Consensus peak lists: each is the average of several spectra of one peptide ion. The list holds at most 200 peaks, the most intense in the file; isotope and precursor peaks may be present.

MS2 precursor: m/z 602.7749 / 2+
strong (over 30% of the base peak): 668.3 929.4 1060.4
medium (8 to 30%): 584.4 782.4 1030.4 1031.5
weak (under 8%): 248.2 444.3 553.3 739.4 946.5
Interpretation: (+144.10)-MFEDAYER
Estimated confidence: 0.90
Close rivals: none
Chemical formula: C50[13C]3H77N12[15N]O17S
Bonds covered: 3 of 7
Source protein: Small ribosomal subunit protein bS1c (RPS1, Q93VC7)
Residues the ladder does not order: E3-E7
Labelled peaks: 248.2: a1 | 782.4: y6 | 929.4: y7 | 1030.4: b7 | 1031.5: b7 isotope

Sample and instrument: The sample was obtained from Arabidopsis thaliana. The fragmentation method was CID. Fragment tolerance: 0.5 m/z.